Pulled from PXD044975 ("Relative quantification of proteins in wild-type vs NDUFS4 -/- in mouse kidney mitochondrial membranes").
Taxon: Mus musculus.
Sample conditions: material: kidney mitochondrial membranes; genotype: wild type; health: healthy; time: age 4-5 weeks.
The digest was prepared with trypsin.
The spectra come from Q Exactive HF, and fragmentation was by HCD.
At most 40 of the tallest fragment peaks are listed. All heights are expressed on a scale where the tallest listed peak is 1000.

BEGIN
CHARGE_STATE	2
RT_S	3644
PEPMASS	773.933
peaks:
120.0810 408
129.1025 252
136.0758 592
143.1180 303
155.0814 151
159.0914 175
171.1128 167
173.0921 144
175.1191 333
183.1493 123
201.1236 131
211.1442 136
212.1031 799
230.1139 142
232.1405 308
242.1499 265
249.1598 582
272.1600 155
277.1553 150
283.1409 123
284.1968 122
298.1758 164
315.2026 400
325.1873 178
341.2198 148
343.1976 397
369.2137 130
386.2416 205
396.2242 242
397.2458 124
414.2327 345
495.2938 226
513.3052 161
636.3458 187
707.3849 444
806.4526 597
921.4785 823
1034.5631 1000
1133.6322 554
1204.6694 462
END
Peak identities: 175.1191 [y1], 636.3458 [y5], 707.3849 [y6], 806.4526 [y7], 921.4785 [y8], 1034.5631 [y9], 1133.6322 [y10], 1204.6694 [y11], 173.0921 [b2], 230.1139 [b3], 343.1976 [b4], 414.2327 [b5], 513.3052 [b6], 155.0814 [b2-H2O], 212.1031 [b3-H2O], 325.1873 [b4-H2O], 396.2242 [b5-H2O], 495.2938 [b6-H2O], 315.2026 [a4], 386.2416 [a5], 143.1180 [int. GL-CO], 171.1128 [int. GL], 242.1499 [int. GLA], 272.1600 [int. TGL], 284.1968 [int. LAV], 341.2198 [int. GLAV], 120.0810 [imm F]
Proposed peptides: {"ATGLAVIDVATNVFR": 0.99}
Stretches of unproven order: A1-T2, T11-F14